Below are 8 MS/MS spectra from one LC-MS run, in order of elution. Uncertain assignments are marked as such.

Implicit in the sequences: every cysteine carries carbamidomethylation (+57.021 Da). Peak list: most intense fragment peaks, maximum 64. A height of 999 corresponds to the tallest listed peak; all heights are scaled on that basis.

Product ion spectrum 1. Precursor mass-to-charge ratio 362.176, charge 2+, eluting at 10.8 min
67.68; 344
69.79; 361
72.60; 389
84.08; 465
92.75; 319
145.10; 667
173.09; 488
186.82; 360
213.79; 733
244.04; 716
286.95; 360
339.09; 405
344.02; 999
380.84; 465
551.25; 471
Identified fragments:
* 551.25 = y5
* 173.09 = b2
* 145.10 = a2
Candidate: ATGMSEK
Estimated probability: 60%
Could also be: n/a
Precursor neutral mass: 722.337 Da

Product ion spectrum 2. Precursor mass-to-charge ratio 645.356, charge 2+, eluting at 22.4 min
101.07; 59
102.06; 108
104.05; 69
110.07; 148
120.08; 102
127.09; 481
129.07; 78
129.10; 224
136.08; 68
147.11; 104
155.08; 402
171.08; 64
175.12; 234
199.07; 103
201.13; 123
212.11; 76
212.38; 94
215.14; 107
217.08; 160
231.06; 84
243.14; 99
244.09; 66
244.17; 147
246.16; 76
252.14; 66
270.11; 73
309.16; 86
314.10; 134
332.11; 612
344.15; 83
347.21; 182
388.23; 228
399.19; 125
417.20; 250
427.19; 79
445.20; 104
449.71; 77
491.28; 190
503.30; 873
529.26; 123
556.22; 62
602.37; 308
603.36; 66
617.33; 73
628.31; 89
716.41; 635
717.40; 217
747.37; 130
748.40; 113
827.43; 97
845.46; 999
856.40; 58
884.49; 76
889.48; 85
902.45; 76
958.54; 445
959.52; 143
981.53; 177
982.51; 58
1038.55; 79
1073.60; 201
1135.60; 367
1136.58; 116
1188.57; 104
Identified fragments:
* 147.11 = y1
* 388.23 = y4
* 884.49 = y10
* 981.53 = y11
* 491.28 = y11++
* 1038.55 = y12
* 1135.60 = y13
* 155.08 = b2
* 252.14 = b3
* 309.16 = b4
* 129.10 = y1-H2O
* 127.09 = a2
Candidate: GPPGPPGSAALPGSK
Estimated probability: 90%
Could also be: n/a
Calculated monoisotopic mass: 1288.6776 Da
Share of listed intensity explained: 22%
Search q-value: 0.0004
Taxon: Homo sapiens
Precursor neutral mass: 1288.697 Da
Order not fixed by the main ion series: G1-P2, P6-L11, P12-S14

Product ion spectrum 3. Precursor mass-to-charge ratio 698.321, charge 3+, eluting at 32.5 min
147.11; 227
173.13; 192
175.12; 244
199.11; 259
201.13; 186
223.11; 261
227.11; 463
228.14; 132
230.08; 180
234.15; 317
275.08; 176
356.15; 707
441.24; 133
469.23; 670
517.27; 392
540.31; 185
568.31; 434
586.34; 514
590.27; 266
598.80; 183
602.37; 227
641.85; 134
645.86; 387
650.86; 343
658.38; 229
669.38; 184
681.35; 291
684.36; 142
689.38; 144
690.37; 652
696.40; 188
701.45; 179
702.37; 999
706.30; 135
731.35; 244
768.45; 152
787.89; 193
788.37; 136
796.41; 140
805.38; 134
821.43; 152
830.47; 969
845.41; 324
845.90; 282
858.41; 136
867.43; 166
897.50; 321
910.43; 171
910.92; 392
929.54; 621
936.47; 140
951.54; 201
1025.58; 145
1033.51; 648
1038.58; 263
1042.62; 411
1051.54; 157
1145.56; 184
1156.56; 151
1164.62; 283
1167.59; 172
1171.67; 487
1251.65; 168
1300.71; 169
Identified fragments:
* 147.11 = y1
* 590.27 = y5
Candidate: (+42.01)-SACNTFTEHVWKPGECK
Estimated probability: 60%
Could also be: n/a
Precursor neutral mass: 2091.941 Da

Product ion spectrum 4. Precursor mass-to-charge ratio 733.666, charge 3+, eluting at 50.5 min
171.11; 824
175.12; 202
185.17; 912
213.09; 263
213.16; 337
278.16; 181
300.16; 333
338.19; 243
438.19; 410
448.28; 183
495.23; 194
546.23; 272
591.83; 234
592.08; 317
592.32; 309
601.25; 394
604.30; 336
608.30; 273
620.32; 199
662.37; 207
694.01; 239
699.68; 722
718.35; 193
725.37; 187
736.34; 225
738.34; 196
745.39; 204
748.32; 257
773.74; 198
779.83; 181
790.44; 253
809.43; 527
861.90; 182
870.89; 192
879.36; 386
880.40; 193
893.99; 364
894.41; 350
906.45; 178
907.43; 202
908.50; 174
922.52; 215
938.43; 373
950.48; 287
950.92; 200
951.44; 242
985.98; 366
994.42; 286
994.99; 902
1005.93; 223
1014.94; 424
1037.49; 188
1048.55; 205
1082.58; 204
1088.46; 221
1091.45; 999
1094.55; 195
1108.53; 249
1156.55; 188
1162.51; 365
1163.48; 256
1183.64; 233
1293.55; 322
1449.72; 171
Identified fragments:
* 278.16 = y2
* 438.19 = y3
* 601.25 = y4
* 748.32 = y5
* 879.36 = y6
* 1091.45 = y8
* 546.23 = y8++
* 779.83 = y12++
* 1014.94 = y17++
* 171.11 = b2
* 300.16 = b3
* 906.45 = b9
* 1037.49 = b10
* 1108.53 = b11
* 1005.93 = y17-H2O++
Candidate: AVEAAQAHQMAPDMFYCMK
Estimated probability: 99%
Could also be: n/a
Calculated monoisotopic mass: 2197.9417 Da
Share of listed intensity explained: 28%
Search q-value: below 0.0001
Taxon: Homo sapiens
Precursor neutral mass: 2197.976 Da
Order not fixed by the main ion series: A1-V2, A4-A7, H8-Q9, P12-D13, M18-K19

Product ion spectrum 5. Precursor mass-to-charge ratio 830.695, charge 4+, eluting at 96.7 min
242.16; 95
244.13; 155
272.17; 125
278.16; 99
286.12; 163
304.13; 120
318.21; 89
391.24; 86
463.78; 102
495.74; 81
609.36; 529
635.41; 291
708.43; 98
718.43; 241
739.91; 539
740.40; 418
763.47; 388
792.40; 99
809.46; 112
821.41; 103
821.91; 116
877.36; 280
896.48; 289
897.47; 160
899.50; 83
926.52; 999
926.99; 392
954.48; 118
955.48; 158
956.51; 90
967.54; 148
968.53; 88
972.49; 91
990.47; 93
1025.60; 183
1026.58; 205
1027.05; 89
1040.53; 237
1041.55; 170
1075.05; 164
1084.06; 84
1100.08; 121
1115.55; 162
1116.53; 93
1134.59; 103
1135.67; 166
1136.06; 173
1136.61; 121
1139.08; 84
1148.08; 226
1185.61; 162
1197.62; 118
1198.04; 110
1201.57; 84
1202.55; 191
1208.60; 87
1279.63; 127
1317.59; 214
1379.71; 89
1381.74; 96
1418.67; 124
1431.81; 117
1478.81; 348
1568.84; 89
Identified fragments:
* 635.41 = y5
* 318.21 = y5++
* 763.47 = y7
* 1025.60 = y9
* 1568.84 = b13
* 1040.53 = b18++
* 1084.06 = b19++
* 1148.08 = b20++
* 1197.62 = b21++
* 1075.05 = b19-H2O++
* 1139.08 = b20-H2O++
Candidate: FERPQYAEILLAHPDAPMSQVYGAPHLLR
Estimated probability: 90%
Could also be: n/a
Calculated monoisotopic mass: 3318.6972 Da
Share of listed intensity explained: 17%
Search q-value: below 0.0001
Taxon: Homo sapiens
Precursor neutral mass: 3318.751 Da
Order not fixed by the main ion series: F1-H13, P14-M18, G23-A24, P25-R29

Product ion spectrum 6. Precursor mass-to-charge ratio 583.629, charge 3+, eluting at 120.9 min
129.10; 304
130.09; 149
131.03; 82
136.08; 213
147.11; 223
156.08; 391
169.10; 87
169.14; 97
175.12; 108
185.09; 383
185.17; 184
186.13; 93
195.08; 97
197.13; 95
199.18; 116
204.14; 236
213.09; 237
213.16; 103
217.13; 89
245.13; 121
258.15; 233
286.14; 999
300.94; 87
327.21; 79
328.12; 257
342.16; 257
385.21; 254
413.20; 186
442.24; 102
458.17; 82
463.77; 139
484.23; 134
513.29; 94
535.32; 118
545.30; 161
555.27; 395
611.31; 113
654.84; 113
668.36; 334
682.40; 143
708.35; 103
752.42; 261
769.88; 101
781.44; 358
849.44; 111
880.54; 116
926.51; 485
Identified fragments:
* 147.11 = y1
* 204.14 = y2
* 535.32 = y5
* 682.40 = y6
* 926.51 = y8
* 463.77 = y8++
* 654.84 = y11++
* 213.09 = b2
* 328.12 = b3
* 129.10 = y1-H2O
* 130.09 = y1-NH3
* 186.13 = y2-H2O
* 195.08 = b2-H2O
* 185.09 = a2
Candidate: DPDINMHPFFFALGK
Estimated probability: 99%
Could also be: n/a
Calculated monoisotopic mass: 1747.8392 Da
Share of listed intensity explained: 32%
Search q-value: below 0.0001
Taxon: Homo sapiens
Precursor neutral mass: 1747.865 Da
Order not fixed by the main ion series: D1-P2, N5-H7, P8-F9, F11-L13

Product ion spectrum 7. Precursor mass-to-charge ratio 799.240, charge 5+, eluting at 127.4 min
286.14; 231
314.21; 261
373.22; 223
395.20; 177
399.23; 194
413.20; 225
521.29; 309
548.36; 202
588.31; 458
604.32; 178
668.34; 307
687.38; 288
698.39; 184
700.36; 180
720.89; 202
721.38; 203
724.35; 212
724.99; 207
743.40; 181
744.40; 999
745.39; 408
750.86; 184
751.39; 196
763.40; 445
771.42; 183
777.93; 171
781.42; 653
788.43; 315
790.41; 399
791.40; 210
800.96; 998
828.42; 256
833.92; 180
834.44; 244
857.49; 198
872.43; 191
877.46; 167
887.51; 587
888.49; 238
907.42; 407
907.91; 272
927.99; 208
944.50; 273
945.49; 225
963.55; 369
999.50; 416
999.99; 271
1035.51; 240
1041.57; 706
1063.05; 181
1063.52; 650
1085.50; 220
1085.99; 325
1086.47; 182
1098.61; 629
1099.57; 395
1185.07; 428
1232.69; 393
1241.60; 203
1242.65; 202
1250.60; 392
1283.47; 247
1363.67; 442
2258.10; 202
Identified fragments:
* 373.22 = y3
* 588.31 = y5
* 687.38 = y6
* 744.40 = y7
* 857.49 = y8
* 944.50 = y9
* 1041.57 = y10
* 521.29 = y10++
* 999.50 = b8
* 286.14 = y5-NH3++
* 1363.67 = b12-H2O
Candidate: LIEVDKDWVPDAAGTSLYVRPVLIGNEPSLGVSQPTR
Estimated probability: 60%
Could also be: n/a
Precursor neutral mass: 3991.164 Da

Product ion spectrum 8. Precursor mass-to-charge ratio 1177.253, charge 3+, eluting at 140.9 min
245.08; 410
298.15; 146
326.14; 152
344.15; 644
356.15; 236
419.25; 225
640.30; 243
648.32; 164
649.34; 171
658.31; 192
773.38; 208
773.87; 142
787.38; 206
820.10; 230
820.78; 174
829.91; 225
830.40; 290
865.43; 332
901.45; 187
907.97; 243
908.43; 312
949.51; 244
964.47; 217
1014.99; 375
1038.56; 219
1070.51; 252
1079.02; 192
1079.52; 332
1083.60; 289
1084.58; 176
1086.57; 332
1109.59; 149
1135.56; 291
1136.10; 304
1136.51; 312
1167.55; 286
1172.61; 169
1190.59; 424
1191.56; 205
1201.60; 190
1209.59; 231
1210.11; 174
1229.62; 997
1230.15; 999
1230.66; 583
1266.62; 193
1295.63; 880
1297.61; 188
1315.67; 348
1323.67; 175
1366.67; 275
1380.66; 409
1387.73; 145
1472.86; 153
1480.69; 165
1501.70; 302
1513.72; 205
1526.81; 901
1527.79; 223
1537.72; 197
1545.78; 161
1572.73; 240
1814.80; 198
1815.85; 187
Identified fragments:
* 419.25 = y3
* 649.34 = y5
* 949.51 = y8
* 1086.57 = y9
* 1201.60 = y10
* 1501.70 = y12
* 1572.73 = y13
* 964.47 = y16++
* 1014.99 = y17++
* 1079.02 = y18++
* 1135.56 = y19++
* 245.08 = b2
* 344.15 = b3
* 658.31 = b6
* 1297.61 = y11-H2O
* 1070.51 = y18-NH3++
* 326.14 = b3-H2O
* 640.30 = b6-H2O
* 1079.52 = y18++ M+1
Candidate: EDVLNSLNNNFLQTLNQAWNDHQTAMVMIR
Estimated probability: 90%
Could also be: n/a
Calculated monoisotopic mass: 3528.6878 Da
Share of listed intensity explained: 28%
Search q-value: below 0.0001
Taxon: Homo sapiens
Precursor neutral mass: 3528.737 Da
Order not fixed by the main ion series: E1-D2, L4-S6, L7-F11, L15-Q17, W19-N20, Q23-A25, M26-V27, M28-R30

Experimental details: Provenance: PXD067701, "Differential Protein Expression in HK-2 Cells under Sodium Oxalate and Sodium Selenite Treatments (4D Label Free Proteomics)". Taxonomy: Homo sapiens. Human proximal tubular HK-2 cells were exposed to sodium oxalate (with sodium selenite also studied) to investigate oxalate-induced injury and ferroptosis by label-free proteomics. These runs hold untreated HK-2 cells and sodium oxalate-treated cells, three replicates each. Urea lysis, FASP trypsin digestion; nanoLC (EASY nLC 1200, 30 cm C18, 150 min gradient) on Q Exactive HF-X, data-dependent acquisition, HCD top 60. Experimental condition: strain: HK-2; material: cells. The digest was prepared with trypsin. Fragmentation = HCD.